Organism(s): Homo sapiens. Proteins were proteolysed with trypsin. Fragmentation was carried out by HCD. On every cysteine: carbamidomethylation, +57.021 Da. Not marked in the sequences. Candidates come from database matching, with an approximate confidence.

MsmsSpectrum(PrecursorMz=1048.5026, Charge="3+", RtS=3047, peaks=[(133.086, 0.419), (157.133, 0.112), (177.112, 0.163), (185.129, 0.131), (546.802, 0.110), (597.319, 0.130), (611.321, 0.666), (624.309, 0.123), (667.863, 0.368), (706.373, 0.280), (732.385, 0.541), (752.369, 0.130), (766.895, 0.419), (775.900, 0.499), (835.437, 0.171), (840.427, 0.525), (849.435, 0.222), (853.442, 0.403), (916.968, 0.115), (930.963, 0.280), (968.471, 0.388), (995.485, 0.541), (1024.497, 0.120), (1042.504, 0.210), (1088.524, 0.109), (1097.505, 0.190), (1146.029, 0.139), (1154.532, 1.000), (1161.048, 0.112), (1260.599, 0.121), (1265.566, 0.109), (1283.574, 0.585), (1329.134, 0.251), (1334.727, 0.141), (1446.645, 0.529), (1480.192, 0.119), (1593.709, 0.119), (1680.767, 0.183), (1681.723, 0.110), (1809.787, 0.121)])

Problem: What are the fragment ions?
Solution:
y6	706.373
y7 +F	853.442
y8 +D	968.471
y9 +E	1097.505
y10 +G	1154.532
y11 +E	1283.574
y12 +Y	1446.645
y13 +F	1593.709
y15 +ES	1809.787
y19(2+)	1161.048
y21(2+) +QA	1260.599
y22(2+) +H	1329.134
y25(2+) +SSQ	1480.192
b2 +AL	185.129
b6	624.309
b7 +Q	752.369
b10(2+) +ARI	546.802
b11(2+) +E	611.321
b12 +I	1334.727
b12(2+)	667.863
b13(2+) +E	732.385
b14(2+) +S	775.900
b15(2+) +F	849.435
b16(2+) +Y	930.963
b17(2+) +E	995.485
b19(2+) +GE	1088.524
b20(2+) +D	1146.029
y7-H2O	835.437
y11-H2O	1265.566
b14-H2O(2+)	766.895
b15-H2O(2+)	840.427
a2	157.133
parent-H2O(3+)	1042.504

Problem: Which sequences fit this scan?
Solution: ALSSQHQARIEIESFYEGEDFSETLTR
ID confidence: 0.99

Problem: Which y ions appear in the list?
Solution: y6, y7, y8, y9, y10, y11, y12, y13, y15, y19, y21, y22 and y25.

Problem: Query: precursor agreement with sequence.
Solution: The m/z should be 1048.5021 in theory, so the error is +0.5 ppm.

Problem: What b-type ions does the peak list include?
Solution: b2, b6, b7, b10, b11, b12, b13, b14, b15, b16, b17, b19 and b20.

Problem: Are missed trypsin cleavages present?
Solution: Cleavage did not occur after R9; the total is 1.